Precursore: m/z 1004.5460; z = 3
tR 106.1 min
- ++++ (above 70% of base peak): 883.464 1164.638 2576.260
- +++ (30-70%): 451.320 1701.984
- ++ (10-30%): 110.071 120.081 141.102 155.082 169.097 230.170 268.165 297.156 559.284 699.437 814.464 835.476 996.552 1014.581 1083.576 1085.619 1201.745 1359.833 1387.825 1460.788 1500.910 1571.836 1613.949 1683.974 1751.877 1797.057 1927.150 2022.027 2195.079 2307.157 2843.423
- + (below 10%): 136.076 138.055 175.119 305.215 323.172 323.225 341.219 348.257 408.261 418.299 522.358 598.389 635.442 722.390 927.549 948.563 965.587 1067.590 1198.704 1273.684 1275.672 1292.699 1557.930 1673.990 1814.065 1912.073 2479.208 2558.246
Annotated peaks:
175.119  y1
268.165  internal LGP
297.156  internal QPA
341.219  b3
559.284  y5
722.390  y14-NH3^2+
835.476  b8-NH3
883.464  y8
948.563  b9-NH3
965.587  b9
996.552  y9
1067.590  y10
1164.638  y11
1275.672  y12-NH3
1292.699  y12
1460.788  y14
Peptide call: IINLGPIMLISEEQPAQPALPVQPEGTR [fairly high]
Chemical formula: C134H223N35O41S
Monoisotopic mass: 3010.6161 Da
Matched intensity: 32%
Bonds covered: 10 of 27
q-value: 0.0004
Residues the ladder does not order: I1-N3, L4-L9, I10-Q14, P15-A16, P21-Q23, P24-T27

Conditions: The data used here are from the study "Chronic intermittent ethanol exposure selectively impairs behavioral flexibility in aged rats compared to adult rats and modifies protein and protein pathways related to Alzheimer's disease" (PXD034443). Taxonomy: Rattus norvegicus. Sample conditions: material: hippocampus; time: young adult (8 weeks old at start); tmt mix: ethanol gavage and water gavage rats; fraction: 6. Cleaved with trypsin. Instrument used: Q Exactive HF.